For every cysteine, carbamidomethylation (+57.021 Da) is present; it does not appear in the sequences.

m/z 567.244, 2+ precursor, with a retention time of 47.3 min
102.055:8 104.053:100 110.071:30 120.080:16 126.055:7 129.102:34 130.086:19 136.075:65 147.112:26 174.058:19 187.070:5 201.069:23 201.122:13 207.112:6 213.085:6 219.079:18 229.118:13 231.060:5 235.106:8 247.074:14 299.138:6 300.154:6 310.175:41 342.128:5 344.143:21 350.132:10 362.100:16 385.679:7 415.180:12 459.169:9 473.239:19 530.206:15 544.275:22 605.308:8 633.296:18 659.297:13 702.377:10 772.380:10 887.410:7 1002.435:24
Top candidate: MDDLDAYYK
P(correct): 99%
Chemical formula: C50H72N10O18S
Monoisotopic mass: 1132.4747 Da
Fragment ions: 104.053 = immonium M | 129.102 = y1-H2O | 130.086 = y1-NH3 | 136.075 = immonium Y | 147.112 = y1 | 187.070 = DA internal | 201.122 = DL-CO internal | 207.112 = AY-CO internal | 219.079 = a2 | 229.118 = DL internal | 231.060 = DD internal | 235.106 = AY internal | 247.074 = b2 | 300.154 = LDA internal | 310.175 = y2 | 344.143 = DDL internal | 350.132 = DAY internal | 362.100 = b3 | 415.180 = DLDA internal | 459.169 = DDLD internal | 473.239 = y3 | 544.275 = y4 | 659.297 = y5 | 772.380 = y6 | 887.410 = y7 | 1002.435 = y8

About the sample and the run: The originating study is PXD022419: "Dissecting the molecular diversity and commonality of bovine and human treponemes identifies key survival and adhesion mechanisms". Experimental condition: material: cell pellet. Peptides were produced with trypsin as the protease. The experiment used Q Exactive as its mass spectrometer.